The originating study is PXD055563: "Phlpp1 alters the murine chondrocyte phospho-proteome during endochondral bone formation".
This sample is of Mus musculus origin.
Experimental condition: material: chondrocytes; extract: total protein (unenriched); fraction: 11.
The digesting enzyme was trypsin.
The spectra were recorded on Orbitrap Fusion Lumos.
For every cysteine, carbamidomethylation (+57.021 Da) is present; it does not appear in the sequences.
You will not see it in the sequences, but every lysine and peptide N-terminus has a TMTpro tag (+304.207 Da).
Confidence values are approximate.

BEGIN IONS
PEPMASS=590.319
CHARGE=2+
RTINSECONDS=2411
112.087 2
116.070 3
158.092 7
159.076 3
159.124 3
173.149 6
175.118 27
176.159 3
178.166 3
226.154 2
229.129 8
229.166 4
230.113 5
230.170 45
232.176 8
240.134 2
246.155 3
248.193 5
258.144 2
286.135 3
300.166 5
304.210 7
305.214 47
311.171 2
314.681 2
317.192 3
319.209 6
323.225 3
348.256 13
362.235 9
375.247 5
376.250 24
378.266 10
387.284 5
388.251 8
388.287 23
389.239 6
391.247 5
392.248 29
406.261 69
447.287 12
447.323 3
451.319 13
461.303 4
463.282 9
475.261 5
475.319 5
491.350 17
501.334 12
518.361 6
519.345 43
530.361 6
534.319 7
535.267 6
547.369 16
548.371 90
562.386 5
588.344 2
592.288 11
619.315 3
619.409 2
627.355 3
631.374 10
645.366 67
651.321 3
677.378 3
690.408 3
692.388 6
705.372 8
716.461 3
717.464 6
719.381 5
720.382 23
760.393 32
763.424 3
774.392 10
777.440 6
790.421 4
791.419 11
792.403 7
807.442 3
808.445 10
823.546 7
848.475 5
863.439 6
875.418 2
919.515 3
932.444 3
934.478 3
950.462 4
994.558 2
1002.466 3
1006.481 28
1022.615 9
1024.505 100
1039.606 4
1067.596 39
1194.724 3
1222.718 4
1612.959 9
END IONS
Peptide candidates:
* DDGLSAAAR, secure, 99%
Calculated monoisotopic mass: 1178.6216 Da; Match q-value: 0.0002; Source protein: Small EDRK-rich factor 2 (Serf2, P84102); Measured neutral mass: 1178.623 Da
Peak labels: 112.087 = immonium R-NH3, 158.092 = y1-NH3, 175.118 = y1, 229.129 = y2-NH3, 230.113 = internal SAA, 240.134 = internal GLS-H2O, 246.155 = y2, 258.144 = internal GLS, 300.166 = y3-NH3, 305.214 = whole tag, 317.192 = y3, 392.248 = a1, 475.261 = y5, 535.267 = b2, 588.344 = y6, 592.288 = b3, 627.355 = y7-H2O, 645.366 = y7, 677.378 = a4, 705.372 = b4, 760.393 = y8, 774.392 = b5-H2O, 792.403 = b5, 863.439 = b6, 934.478 = b7